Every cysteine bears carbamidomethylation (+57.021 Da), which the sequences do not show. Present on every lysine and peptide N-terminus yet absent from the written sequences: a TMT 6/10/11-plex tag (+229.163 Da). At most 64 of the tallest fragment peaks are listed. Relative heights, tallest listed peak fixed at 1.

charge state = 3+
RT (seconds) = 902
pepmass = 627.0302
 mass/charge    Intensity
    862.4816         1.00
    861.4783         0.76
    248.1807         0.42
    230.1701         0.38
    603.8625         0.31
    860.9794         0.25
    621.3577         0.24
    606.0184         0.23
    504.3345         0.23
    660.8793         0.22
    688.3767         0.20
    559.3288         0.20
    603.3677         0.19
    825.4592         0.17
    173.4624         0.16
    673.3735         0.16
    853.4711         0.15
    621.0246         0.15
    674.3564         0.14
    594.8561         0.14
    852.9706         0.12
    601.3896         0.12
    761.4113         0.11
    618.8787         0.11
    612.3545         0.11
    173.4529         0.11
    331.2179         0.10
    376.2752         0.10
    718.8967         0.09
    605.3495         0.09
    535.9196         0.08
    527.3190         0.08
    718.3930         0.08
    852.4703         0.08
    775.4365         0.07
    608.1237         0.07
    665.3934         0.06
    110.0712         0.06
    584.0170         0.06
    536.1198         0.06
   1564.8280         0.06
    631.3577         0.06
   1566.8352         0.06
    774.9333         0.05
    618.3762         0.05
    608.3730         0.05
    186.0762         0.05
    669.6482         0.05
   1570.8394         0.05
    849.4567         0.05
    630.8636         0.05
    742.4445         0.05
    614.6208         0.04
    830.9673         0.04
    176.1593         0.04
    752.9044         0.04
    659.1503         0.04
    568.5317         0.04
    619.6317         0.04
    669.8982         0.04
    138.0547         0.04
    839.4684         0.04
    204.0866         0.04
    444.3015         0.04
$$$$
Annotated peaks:
- 230.1701: intact tag
- 331.2179: b1
- 376.2752: y1
- 444.3015: b2
- 504.3345: y2
- 559.3288: b3
- 594.8561: y6-NH3^2
- 603.3677: y6^2
- 618.3762: y3
- 621.0246: precursor-H2O^3
- 621.3577: precursor-NH3^3
- 631.3577: b7^2
- 660.8793: y7^2
- 674.3564: b4
- 688.3767: b8^2
- 718.3930: y8^2
- 718.8967: y8^2 M+1
- 774.9333: y9^2
- 775.4365: y9^2 M+1
Shortlist:
1. TLN[Deamidated]DKTENQK - very high
Modifications: deamidation on N3 | Theoretical neutral mass: 1878.0667 Da | Matched intensity: 32% | Backbone bonds with an ion: 7 of 9 | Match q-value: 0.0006 | From protein: Leucine zipper transcription factor-like protein 1 (LZTFL1, Q9NQ48) | Residues: 225-234 | Organism: Homo sapiens | Neutral mass: 1878.069 Da

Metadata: Species: Homo sapiens. Experimental condition: material: sperm from semen; clinical group: normal. Protein digestion was performed with trypsin. Spectra from Orbitrap Fusion, fragmentation method HCD.